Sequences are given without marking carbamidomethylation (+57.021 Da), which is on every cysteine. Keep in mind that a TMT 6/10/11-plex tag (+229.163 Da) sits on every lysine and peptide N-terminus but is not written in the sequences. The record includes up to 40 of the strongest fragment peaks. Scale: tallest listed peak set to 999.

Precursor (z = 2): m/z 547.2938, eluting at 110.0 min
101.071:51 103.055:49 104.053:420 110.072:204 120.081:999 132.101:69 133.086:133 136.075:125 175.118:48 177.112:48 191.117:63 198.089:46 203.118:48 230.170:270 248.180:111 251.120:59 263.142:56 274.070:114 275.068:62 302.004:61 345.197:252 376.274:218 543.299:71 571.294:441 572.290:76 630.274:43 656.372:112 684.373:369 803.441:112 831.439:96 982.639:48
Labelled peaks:
132.101  y1 +L
263.142  y2 +M
345.197  b1 +D
571.294  b3 +PE
684.373  b4 +L
831.439  b5 +F
543.299  a3
104.053  imm M
120.081  imm F
230.170  tag ion
Ranking:
  DPELFML (prob. 0.95)
Modifications: only the fixed ones; Formula: C48[13C]4H81N8[15N]O14S; Matched intensity: 62%; Bond coverage: 5 of 6; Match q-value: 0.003; Observed mass: 1092.573 Da; Specificity: one end was not made by the enzyme

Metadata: Sample organism: Canis lupus familiaris. The sample was digested using trypsin. The measurements were made on Q Exactive Plus.